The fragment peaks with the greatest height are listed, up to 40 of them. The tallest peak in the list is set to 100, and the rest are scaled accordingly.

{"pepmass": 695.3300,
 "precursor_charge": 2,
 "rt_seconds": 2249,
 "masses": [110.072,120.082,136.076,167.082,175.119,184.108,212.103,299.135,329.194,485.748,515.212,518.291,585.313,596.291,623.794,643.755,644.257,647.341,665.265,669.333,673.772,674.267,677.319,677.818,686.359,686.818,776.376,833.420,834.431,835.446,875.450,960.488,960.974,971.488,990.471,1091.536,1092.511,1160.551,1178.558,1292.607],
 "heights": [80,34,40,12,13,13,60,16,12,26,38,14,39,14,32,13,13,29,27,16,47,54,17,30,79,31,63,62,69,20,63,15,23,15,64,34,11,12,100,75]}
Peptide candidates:
1. PNSTDVEETLER: confident
Share of listed intensity explained: 44%
Source protein: Tropomodulin-1 (TMOD1, P28289)
Position in protein: 178-189
Protein's organism: Homo sapiens
Precursor neutral mass: 1388.645 Da
Order not fixed by the main ion series: T9-E11
Peak annotations: 175.12 [y(1)] | 184.11 [a(2)] | 212.10 [b(2)] | 299.14 [b(3)] | 515.21 [b(5)] | 518.29 [y(4)] | 647.34 [y(5)] | 686.82 [parent-NH3(2+)] | 776.38 [y(6)] | 875.45 [y(7)] | 990.47 [y(8)] | 1091.54 [y(9)] | 1160.55 [y(10)-H2O] | 1178.56 [y(10)] | 1292.61 [y(11)]

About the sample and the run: Species: Homo sapiens. These are HCD spectra.